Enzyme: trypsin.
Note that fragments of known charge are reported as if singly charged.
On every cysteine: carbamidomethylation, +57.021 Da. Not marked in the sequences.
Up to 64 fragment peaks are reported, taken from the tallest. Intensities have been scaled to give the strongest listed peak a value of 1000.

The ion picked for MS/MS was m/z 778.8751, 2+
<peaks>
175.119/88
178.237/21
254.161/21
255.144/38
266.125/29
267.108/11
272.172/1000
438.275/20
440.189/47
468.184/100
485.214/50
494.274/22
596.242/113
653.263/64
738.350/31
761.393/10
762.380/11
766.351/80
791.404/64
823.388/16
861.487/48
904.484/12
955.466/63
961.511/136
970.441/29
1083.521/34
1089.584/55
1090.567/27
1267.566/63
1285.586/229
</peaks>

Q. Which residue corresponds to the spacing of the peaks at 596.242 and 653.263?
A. The step is 57.021; glycine (G) has residue mass 57.021 and matches it.

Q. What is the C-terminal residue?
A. Arginine, written R.

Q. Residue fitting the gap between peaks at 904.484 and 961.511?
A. The observed gap, 57.027, agrees with the residue mass of glycine (G), 57.021.

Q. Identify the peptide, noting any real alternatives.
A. SNEHQGIGFLSDPR
ID confidence: 99%

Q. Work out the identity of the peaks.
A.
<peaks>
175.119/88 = y1
178.237/21 = ?
254.161/21 = y2-H2O
255.144/38 = y2-NH3
266.125/29 = int(HQ)
267.108/11 = int(EH)
272.172/1000 = y2
438.275/20 = ?
440.189/47 = a4
468.184/100 = b4
485.214/50 = ?
494.274/22 = ?
596.242/113 = b5
653.263/64 = b6
738.350/31 = a7
761.393/10 = ?
762.380/11 = ?
766.351/80 = b7
791.404/64 = y7
823.388/16 = ?
861.487/48 = ?
904.484/12 = y8
955.466/63 = ?
961.511/136 = y9
970.441/29 = b9
1083.521/34 = b10
1089.584/55 = ?
1090.567/27 = ?
1267.566/63 = b12-H2O
1285.586/229 = b12
</peaks>

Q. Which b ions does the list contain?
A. b4, b5, b6, b7, b9, b10 and b12.

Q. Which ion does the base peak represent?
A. For m/z 272.172, the assignment is y2: the last 2 residues (PR), charge 1+.

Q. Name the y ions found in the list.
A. y1, y2, y7, y8 and y9.

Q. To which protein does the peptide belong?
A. DNA helicase (LOC118273940, A0A2H1W000, Spodoptera frugiperda), residues 824 to 837; it is shared, with other genes numbering 1.